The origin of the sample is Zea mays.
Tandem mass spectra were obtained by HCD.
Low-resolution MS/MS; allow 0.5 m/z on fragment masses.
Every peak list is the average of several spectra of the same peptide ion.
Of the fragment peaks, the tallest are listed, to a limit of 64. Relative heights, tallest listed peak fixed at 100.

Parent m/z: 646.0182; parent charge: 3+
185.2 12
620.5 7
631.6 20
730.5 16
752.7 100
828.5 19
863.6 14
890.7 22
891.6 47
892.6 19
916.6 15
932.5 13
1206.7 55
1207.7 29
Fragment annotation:
730.5 → y6
932.5 → y8 +SD
752.7 → y13++
891.6 → b7
1206.7 → b10 +LSD
828.5 → y7-NH3
863.6 → a7
892.6 → b7 M+1
1207.7 → b10 M+1
Likeliest peptide: YRLPFTLLSDEGNRVR
Estimated confidence: probable, 90%
PTMs: none; Molecular formula: C86H138N26O25; Matched intensity: 80%; Bond coverage: 4 of 15